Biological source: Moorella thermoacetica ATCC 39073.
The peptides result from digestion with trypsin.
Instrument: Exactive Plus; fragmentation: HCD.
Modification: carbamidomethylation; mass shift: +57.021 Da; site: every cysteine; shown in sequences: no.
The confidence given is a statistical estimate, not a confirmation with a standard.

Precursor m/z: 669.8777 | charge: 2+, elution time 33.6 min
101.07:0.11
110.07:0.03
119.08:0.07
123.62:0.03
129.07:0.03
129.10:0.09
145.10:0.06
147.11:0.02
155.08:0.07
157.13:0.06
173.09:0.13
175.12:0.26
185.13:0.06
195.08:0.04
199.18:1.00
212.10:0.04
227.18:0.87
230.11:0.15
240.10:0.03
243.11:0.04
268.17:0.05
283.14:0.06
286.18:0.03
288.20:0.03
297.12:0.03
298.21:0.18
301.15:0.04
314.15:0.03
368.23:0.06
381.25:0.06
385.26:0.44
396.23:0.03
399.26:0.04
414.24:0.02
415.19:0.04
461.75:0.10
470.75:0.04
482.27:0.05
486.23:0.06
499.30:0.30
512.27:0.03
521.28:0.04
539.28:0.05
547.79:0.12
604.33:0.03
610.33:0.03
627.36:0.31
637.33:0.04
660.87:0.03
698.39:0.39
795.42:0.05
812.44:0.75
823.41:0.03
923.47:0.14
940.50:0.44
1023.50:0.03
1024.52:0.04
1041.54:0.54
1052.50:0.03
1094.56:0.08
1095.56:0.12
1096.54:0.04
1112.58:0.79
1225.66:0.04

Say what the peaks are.
- 199.18: a(2)
- 227.18: b(2)
- 1112.58: y(10)
- 812.44: y(7)
- 1041.54: y(9)
- 940.50: y(8)
- 385.26: y(3)
- 698.39: y(6)
- 627.36: y(5)
- 499.30: y(4)
- 175.12: y(1)
- 298.21: b(3)
- 230.11: internal TQ
- 923.47: y(8)-NH3
- 173.09: internal AT
- 547.79: y(10)-H2O++
- 1095.56: y(10)-NH3
- 101.07: immonium Q
- 1094.56: y(10)-H2O
- 155.08: internal AT-H2O
- 145.10: internal AT-CO
- 283.14: internal ATQ-H2O
- 157.13: internal LA-CO
- 185.13: internal LA
- 381.25: b(4)-H2O
- 368.23: y(3)-NH3
- 795.42: y(7)-NH3
- 268.17: internal LAT-H2O
- 482.27: y(4)-NH3
- 399.26: b(4)
- 212.10: internal NP
- 1225.66: y(11)
- 301.15: internal ATQ
- 243.11: internal QN
- 1024.52: y(9)-NH3
- 415.19: internal ATQN
- 521.28: y(9)++
- 470.75: y(8)++
- 288.20: y(2)
- 512.27: y(9)-H2O++
- 286.18: internal LAT
- 610.33: y(5)-NH3
- 314.15: internal QNA
- 604.33: y(11)-H2O++
- 660.87: prec-H2O++
- 414.24: internal LATQ

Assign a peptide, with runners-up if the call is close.
LLATQNAQNPIR (prob. 99%)

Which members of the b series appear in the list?
b2, b3 and b4.

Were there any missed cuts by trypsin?
Count: 0.

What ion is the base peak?
m/z 199.18 is a(2): the first 2 residues (LL), charge 1+, minus CO.

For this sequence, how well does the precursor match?
The deviation from the calculated m/z of 669.8781 is -0.5 ppm.